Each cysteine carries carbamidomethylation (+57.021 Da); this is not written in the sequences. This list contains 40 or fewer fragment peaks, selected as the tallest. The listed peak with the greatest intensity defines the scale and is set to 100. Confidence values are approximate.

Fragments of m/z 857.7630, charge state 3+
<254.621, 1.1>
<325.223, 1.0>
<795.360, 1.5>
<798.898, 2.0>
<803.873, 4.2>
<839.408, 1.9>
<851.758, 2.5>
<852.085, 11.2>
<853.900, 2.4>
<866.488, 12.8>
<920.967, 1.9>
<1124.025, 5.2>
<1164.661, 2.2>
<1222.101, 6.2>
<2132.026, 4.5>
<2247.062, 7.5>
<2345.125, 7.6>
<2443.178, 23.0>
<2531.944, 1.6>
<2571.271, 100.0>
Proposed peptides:
1) KPVDEYKDCHLAQVPSHTVVAR with a sodium ion in place of a proton (+21.982 Da) (unlocalised) [0.40]
Measured neutral mass: 2570.267 Da
Peak identities:
precursor: 2571.27
y21: 2443.18
y8: 866.49
precursor-NH3+++: 852.09
y19: 2247.06
y21++: 1222.10
y19++: 1124.03
y18: 2132.03
b13++: 803.87
precursor-H2O+++: 851.76
y11: 1164.66
b13-NH3++: 795.36
b3: 325.22

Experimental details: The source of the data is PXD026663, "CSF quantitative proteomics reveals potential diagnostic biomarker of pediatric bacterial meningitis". The sample was sourced from Homo sapiens. Label-free proteomics of cerebrospinal fluid from children with bacterial meningitis, viral meningitis and non-infected hospital controls. The aim is to find proteins that distinguish bacterial meningitis from the other groups as diagnostic biomarkers. Experimental condition: material: cerebrospinal fluid. Digested with trypsin. MS/MS acquired on Q Exactive. The peak lists were processed by MaxQuant, which moves fragments of known charge to their 1+ m/z.